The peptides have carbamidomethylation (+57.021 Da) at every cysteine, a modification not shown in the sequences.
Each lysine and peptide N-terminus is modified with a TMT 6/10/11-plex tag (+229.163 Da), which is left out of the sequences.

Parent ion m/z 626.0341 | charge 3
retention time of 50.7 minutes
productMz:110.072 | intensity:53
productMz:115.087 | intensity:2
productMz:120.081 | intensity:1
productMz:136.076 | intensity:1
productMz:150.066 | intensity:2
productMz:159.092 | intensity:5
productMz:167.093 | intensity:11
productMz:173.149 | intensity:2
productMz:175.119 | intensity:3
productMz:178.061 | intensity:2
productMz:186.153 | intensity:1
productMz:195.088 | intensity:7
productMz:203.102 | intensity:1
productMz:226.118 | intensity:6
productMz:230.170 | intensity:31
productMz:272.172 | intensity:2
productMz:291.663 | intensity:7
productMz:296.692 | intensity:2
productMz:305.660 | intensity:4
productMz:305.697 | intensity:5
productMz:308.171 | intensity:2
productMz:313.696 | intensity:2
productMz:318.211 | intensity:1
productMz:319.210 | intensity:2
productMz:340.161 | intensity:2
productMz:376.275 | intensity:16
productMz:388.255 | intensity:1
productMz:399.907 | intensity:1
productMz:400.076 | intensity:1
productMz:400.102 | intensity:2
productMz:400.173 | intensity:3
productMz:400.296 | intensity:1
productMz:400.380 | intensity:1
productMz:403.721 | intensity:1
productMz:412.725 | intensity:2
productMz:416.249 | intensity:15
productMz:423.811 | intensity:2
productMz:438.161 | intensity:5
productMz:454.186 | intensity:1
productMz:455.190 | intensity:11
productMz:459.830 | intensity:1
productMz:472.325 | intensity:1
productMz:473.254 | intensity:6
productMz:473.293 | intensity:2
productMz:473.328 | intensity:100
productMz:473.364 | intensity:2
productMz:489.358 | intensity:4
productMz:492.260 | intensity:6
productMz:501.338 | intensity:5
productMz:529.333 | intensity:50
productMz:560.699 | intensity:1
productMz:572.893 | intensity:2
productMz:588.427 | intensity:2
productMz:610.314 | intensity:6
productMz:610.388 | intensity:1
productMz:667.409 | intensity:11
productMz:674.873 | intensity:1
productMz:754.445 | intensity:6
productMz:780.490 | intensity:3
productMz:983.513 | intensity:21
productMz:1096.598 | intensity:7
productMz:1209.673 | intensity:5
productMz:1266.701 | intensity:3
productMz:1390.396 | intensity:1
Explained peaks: 376.275: y1 +K, 473.328: y2 +P, 610.388: y3 +H, 305.697: y3^2, 667.409: y4 +G, 780.490: y5 +L, 416.249: b1 +W, 529.333: b2 +L, 754.445: b4 +PQ, 983.513: b6 +ND, 1096.598: b7 +L, 1209.673: b8 +L, 1266.701: b9 +G, 388.255: a1, 501.338: a2, 167.093: internal GH-28, 195.088: internal GH, 226.118: internal PQ, 308.171: internal LGH, 340.161: internal PQN, 455.190: internal PQND, 110.072: imm H, 159.092: imm W, 230.170: tag ion
Interpretation: WLPQNDLLGHPK - likely, 80%; or WIPQNDLLGHPK - unlikely, 10%; or WLPQNDILGHPK - unlikely, 10%

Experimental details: The origin of the sample is Rattus norvegicus. Digestion was done with trypsin. The measurements used Q Exactive as the mass spectrometer and HCD for fragmentation.